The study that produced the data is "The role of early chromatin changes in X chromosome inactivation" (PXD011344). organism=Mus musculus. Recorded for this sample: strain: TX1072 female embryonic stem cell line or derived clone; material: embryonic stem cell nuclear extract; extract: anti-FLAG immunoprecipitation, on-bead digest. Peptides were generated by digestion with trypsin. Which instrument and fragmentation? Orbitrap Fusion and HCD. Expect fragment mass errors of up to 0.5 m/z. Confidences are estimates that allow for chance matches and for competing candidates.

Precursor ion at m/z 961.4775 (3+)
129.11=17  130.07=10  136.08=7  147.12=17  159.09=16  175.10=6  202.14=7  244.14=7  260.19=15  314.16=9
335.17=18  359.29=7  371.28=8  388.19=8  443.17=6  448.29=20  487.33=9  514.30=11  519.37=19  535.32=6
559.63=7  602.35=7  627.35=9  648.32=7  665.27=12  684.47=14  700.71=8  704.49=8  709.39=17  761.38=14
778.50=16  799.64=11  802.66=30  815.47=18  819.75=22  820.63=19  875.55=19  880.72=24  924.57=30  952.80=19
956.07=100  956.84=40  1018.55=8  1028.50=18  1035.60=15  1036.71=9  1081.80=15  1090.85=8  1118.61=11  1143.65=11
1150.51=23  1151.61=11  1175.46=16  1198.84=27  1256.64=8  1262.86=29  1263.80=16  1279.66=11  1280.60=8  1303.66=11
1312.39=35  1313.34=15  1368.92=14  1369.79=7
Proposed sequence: NENESEKRELVFKEDGQEYAQVIK
Est. probability: 99%
Other possibilities: none found
PTMs: none | Monoisotopic mass: 2881.4094 Da | Error: +0.4 ppm | Backbone bonds with an ion: 10 of 23 | Measured neutral mass: 2881.411 Da | Order not fixed by the main ion series: N1-E2, N3-E6, K7-K13, Q17-A20
Ion assignments:
129.11 → y1-18
136.08 → imm(Y)
147.12 → y1
260.19 → y2
359.29 → y3
487.33 → y4
535.32 → b13^3
704.49 → y12^2 or y6-17
799.64 → y20^3 or b20^3
802.66 → b13^2
880.72 → y22^3
924.57 → b15^2
952.80 → b16^2
1018.55 → y9-17
1035.60 → y9
1036.71 → y9 13C
1081.80 → b18^2 or y18-18^2
1090.85 → y18^2
1150.51 → y10
1151.61 → y10 13C
1198.84 → y20^2 or b20^2
1262.86 → b21^2
1279.66 → y11
1280.60 → y11 13C
1312.39 → b22^2
1368.92 → b23^2